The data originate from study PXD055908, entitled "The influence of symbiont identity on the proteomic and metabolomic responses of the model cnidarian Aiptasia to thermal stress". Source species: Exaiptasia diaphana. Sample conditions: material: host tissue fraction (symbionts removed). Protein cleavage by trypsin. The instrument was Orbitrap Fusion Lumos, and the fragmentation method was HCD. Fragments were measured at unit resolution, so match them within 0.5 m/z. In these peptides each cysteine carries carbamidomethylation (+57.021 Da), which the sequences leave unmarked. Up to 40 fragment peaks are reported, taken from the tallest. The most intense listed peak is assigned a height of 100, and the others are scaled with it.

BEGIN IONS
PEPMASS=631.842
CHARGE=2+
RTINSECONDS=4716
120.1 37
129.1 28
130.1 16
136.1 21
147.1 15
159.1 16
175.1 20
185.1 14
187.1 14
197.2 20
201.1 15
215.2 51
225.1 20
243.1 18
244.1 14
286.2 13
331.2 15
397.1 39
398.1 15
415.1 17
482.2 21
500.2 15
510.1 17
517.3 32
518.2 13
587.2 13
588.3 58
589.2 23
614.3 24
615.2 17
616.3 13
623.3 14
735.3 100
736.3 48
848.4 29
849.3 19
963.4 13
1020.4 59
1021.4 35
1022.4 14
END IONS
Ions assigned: 735.3 -> y7; 1020.4 -> y10; 588.3 -> y6; 215.2 -> a2; 736.3 -> y7 isotope; 397.1 -> b4-H2O; 120.1 -> imm. F; 1021.4 -> y10 isotope; 517.3 -> y5; 848.4 -> y8; 589.2 -> y6 isotope; 482.2 -> y9++; 175.1 -> y1; 225.1 -> b2-H2O; 849.3 -> y8 isotope; 243.1 -> b2; 510.1 -> b5-H2O; 415.1 -> b4; 331.2 -> y3; 500.2 -> a5 or y5-NH3; 398.1 -> b4-H2O isotope; 518.2 -> y5 isotope; 963.4 -> y9
Best match: ELGDIFASVGVR [99%]
PTMs: none; Calculated monoisotopic mass: 1261.6667 Da; Intensity explained: 72%; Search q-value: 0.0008; Protein's organism: Exaiptasia diaphana